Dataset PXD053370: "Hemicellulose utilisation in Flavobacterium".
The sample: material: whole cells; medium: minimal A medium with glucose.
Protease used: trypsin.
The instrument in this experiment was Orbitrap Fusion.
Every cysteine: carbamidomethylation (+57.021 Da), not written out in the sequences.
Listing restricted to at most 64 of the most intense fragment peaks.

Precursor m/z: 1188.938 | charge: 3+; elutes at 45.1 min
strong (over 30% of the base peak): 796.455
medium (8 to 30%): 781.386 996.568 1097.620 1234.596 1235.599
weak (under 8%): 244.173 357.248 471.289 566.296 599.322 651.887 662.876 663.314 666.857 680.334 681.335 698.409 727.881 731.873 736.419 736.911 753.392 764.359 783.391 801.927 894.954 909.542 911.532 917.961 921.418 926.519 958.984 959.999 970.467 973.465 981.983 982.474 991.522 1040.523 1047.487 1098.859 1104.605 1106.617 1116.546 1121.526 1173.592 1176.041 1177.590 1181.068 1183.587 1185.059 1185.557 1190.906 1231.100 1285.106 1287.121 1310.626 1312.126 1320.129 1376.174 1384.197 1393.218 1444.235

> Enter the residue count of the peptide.
Number of residues: 34.

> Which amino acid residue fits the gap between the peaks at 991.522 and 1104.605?
Peak-to-peak difference 113.083; matches leucine or isoleucine (L/I), residue mass 113.084.

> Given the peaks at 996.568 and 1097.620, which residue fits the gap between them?
The match is threonine (T): gap 101.052, residue mass 101.048.

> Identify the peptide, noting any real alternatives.
GFVYVNTPIITGADAEGAGEMFQVTSLPLDNLPK, 99%

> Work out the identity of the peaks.
y(3) (357.248) | y(4) (471.289) | b(5) (566.296) | y(12)++ (662.876) | b(6)-NH3 (663.314) | b(6) (680.334) | y(13)++ (736.419) | a(7) (753.392) | b(7)-NH3 (764.359) | b(7) (781.386) | y(7) (796.455) | y(14)++ (801.927) | y(16)++ (894.954) | y(8) (909.542) | y(18)++ (958.984) | b(9) (991.522) | y(9) (996.568) | y(10) (1097.620) | b(10) (1104.605) | y(21)++ (1116.546) | y(24)++ (1231.100) | y(27)-NH3++ (1384.197)

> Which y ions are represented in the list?
y3, y4, y7, y8, y9, y10, y12, y13, y14, y16, y18, y21 and y24.